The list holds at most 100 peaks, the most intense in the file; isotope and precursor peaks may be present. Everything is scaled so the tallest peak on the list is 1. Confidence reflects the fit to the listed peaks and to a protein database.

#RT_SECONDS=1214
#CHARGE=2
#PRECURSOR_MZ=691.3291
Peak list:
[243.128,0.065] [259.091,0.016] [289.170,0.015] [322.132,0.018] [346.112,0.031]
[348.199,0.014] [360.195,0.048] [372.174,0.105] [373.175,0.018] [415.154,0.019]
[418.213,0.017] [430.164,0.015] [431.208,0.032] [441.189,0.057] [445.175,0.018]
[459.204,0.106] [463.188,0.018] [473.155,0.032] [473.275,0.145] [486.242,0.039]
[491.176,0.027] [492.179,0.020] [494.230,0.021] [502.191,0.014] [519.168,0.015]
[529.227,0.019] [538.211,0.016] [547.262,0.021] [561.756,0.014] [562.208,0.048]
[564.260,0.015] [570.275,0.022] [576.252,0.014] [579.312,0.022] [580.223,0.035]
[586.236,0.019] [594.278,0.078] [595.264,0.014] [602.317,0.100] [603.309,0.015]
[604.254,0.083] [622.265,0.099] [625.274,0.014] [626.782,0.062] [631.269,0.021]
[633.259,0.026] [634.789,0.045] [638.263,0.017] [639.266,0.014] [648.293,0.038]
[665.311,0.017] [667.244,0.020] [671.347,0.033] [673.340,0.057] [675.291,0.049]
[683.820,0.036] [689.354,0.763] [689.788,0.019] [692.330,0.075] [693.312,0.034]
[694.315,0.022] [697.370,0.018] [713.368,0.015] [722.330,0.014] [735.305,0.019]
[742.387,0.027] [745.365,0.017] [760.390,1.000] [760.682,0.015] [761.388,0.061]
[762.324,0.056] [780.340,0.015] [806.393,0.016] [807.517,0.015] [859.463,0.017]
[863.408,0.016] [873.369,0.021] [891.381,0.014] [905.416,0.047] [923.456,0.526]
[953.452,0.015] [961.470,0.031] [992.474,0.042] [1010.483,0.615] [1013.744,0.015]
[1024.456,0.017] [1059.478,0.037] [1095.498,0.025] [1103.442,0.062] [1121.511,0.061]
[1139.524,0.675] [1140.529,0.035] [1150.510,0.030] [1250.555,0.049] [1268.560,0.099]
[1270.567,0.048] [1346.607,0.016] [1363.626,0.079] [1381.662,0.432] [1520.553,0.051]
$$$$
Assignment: IEESYASELANR
Estimated confidence: confident
Mods: none
Molecular formula: C58H92N16O23
Backbone bonds with an ion: 9 of 11
Protein: Uncharacterized protein (PDIGIT_LOCUS9159, A0A9W4UI10)
Position in protein: 219-230
Protein's organism: Periconia digitata
Stretches of unproven order: A10-R12
Peak assignments: b2 243.13, internal EE 259.09, y3 360.20, b3 372.17, b3 iso1 373.18, a4 431.21, b4-H2O 441.19, b4 459.20, y4 473.28, y10-NH3(2+) 561.76, y10(2+) 570.28, y5 602.32, b5-H2O 604.25, b5 622.27, y11(2+) 634.79, a6 665.31, y6-H2O 671.35, b6-H2O 675.29, y6 689.35, b6 693.31, b6 iso1 694.32, y7-H2O 742.39, y7 760.39, y7 iso1 761.39, b7-H2O 762.32, b7 780.34, b8-H2O 891.38, y8 923.46, y9-H2O 992.47, y9 1010.48, y10-H2O 1121.51, y10 1139.52, y10 iso1 1140.53, y11-H2O 1250.56, y11 1268.56

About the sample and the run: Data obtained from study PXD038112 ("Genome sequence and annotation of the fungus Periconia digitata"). Sample species: Periconia digitata. Experimental condition: strain: Y3 (CNCM I-4278); material: mycelium. Proteins were proteolysed with trypsin. For these measurements the instrument was timsTOF Pro.